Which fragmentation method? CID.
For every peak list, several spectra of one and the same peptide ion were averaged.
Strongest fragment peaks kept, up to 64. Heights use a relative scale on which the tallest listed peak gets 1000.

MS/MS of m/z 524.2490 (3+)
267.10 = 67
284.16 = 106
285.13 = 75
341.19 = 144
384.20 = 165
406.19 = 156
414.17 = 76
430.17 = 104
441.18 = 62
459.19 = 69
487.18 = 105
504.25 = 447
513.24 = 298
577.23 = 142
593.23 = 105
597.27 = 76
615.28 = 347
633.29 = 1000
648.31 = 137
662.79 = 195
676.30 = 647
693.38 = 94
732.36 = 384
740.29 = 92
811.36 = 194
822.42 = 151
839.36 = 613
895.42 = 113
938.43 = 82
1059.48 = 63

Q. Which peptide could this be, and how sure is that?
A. VFHEYYVEYGHK
Assignment confidence: very strong, 99%

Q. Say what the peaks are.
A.
mz,ion
633.29,y5
676.30,b5
839.36,b6
504.25,y4
732.36,y6
615.28,y5-H2O
513.24,b4
662.79,y10++
811.36,a6
384.20,b3
341.19,y3
577.23,internal FHEY
648.31,a5
895.42,y7
284.16,y2
487.18,internal EYGH
593.23,internal HEYY
430.17,internal HEY
938.43,b7
414.17,internal FHE
285.13,internal FH
267.10,internal HE

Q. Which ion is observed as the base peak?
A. Peak at m/z 633.29, assigned y5: the last 5 residues (EYGHK), charge 1+.

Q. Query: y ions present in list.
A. y2, y3, y4, y5, y6, y7 and y10.

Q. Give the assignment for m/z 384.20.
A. Ion: b3. m/z: 384.20. Corresponds to the first 3 residues (VFH), charge 1+.

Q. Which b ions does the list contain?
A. b3, b4, b5, b6 and b7.